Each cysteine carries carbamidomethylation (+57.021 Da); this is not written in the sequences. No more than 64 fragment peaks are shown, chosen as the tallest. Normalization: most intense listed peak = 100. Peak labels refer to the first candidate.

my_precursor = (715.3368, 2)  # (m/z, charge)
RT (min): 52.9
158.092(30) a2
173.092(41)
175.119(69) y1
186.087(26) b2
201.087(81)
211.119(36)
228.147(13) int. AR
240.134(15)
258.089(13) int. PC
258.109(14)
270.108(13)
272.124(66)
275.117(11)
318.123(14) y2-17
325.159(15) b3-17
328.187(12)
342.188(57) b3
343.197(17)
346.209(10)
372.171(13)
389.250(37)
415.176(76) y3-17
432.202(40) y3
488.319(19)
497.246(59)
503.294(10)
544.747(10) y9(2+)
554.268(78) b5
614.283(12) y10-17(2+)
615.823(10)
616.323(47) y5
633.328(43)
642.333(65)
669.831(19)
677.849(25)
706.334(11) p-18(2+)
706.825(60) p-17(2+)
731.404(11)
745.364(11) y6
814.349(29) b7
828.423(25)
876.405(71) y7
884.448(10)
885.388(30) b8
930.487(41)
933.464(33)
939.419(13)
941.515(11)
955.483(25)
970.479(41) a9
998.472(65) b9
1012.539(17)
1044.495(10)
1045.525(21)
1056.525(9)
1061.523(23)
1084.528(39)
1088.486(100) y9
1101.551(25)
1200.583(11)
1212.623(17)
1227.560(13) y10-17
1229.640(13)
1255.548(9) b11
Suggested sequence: NARPDMEALPCR (prob. 99%)
Mass error: -0.8 ppm | Intensity explained: 49% | Backbone bonds with an ion: 8 of 11 | Organism: Ruegeria pomeroyi | Neutral mass: 1428.659 Da | Order not shown by the fragments: N1-A2, P4-D5, P10-C11
Probable second peptide in the scan: AEALADRVEEKAAG [z=2] - b2 201.087, b3 272.124, y4 346.209, b9 955.483, y10 1045.525, b10 1084.528, b11 1212.623, y12 1229.640

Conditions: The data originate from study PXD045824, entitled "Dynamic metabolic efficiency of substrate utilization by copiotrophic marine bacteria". Species listed for the study: Alteromonas macleodii and Ruegeria pomeroyi DSS-3. Enzyme used for proteolysis: trypsin. Mass spectrometer: Orbitrap Fusion.